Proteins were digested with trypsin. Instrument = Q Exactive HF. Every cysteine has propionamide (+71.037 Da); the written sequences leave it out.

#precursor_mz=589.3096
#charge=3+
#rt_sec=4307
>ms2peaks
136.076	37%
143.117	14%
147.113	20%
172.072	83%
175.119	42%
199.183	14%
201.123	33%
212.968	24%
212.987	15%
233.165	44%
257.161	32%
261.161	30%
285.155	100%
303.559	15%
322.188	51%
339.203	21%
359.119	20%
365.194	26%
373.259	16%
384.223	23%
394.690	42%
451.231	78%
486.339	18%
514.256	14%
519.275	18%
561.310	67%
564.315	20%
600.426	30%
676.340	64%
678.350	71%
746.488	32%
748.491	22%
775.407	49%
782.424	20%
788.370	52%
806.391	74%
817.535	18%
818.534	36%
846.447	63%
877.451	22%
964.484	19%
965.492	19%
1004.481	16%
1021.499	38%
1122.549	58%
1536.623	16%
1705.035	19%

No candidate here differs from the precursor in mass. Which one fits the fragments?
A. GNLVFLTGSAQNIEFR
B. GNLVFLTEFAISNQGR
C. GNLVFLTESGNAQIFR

It is A, GNLVFLTGSAQNIEFR. Compare the matched b and y ions: 12 for A, 6 for B and 7 for C.

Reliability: probable, 90%
Peak assignments:
b(3)	285.155
b(2)	172.072
y(3)	451.231
y(5)	678.350
y(15)-NH3^2	846.447
y(10)	1122.549
y(2)	322.188
int. FL-CO	233.165
y(1)	175.119
y(9)	1021.499
a(3)	257.161
int. FL	261.161
b(4)	384.223
y(7)	877.451
y(4)	564.315
y(8) isotope	965.492
y(8)	964.484
y(9)-NH3	1004.481
b(5)-NH3	514.256